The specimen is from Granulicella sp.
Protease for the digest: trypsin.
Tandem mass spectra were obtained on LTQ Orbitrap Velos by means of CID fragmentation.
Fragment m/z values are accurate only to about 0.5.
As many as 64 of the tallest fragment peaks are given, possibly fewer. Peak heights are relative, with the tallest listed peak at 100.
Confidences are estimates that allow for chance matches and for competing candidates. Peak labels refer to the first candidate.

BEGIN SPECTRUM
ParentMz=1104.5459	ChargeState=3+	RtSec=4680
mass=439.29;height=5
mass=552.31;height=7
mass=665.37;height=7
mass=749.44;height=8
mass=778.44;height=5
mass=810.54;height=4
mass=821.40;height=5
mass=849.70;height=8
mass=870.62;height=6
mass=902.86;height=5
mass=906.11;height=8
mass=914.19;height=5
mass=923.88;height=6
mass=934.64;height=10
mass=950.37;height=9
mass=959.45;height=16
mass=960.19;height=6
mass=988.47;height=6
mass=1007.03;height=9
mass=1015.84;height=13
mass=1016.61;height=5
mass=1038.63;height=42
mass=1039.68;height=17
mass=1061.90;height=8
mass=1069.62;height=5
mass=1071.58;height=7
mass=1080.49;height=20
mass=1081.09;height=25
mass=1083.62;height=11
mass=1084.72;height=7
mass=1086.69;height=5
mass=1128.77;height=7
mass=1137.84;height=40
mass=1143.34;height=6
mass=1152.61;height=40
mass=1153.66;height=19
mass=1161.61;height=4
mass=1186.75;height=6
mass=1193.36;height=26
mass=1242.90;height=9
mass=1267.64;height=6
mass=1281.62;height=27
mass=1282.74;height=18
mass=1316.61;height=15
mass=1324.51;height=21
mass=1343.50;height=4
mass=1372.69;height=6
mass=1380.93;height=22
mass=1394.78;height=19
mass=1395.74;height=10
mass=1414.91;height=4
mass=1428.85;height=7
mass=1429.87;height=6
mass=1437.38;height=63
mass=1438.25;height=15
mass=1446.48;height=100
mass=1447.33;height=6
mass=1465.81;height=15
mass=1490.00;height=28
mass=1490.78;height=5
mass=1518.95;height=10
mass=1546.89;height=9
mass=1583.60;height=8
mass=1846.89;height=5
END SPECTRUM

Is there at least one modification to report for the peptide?
Yes, the peptide has oxidation on M14.

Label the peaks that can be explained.
y3 +YEK (439.29); y4 +I (552.31); y5 +L (665.37); y6 +I (778.44); y8 +PY (1038.63); y9 +N (1152.61); y10 +E (1281.62); y11 +L (1394.78); y12 +A (1465.81); y20^2 (1193.36); y21^2 +V (1242.90); y22^2 +F (1316.61); y24^2 +PY (1446.48); y25^2 +S (1490.00); b12 (1343.50); b16 (1846.89); b16^2 (923.88); b17^2 +A (959.45); b18^2 +L (1015.84); b19^2 +E (1080.49); b20^2 +N (1137.84); b22^2 +PY (1267.64); b23^2 +I (1324.51); b24^2 +L (1380.93); b25^2 +I (1437.38); b26^2 +Y (1518.95); b17-18^2 (950.37); b18-18^2 (1007.03); b19-18^2 (1071.58); y8 M+1 (1039.68); y9 M+1 (1153.66); y10 M+1 (1282.74); y11 M+1 (1395.74)

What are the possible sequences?
GYLSPYFVTDAERM[Oxidation]EAALENPYILIYEK [very high]

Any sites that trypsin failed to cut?
n = 1; after R13.

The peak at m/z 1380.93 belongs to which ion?
Peak at m/z 1380.93, assigned b24^2: the first 24 residues (GYLSPYFVTDAERMEAALENPYIL), charge 2+.